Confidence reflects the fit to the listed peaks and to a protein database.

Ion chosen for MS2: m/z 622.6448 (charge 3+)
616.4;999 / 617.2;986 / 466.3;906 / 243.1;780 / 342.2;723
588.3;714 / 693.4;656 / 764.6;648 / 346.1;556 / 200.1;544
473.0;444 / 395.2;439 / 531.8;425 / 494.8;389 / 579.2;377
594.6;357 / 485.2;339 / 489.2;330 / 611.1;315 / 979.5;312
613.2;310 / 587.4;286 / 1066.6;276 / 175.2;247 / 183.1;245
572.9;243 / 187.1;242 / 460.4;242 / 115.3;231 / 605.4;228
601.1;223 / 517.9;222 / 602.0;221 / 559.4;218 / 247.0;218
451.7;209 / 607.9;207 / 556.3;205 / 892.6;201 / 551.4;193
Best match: [Carbamyl]-AQVMDVLSSQANLAGYR, probability 0.80
Fragment annotation:
ion	m/z
b1	115.3
y1	175.2
b2	243.1
b3	342.2
y3	395.2
y4	466.3
b4	473.0
y5	579.2
b11++	587.4
b5	588.3
y6	693.4
y7	764.6
y8	892.6
y9	979.5
y10	1066.6

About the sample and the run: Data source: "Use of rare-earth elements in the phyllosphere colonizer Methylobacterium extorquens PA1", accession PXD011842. The material is from Methylorubrum extorquens PA1. Recorded for this sample: strain: PA1; material: bacterial cells; setting: in planta (Arabidopsis thaliana phyllosphere). Protease for the digest: trypsin. Instrument: Orbitrap Fusion; fragmentation: HCD. MS2 resolution: low (0.5 m/z tolerance).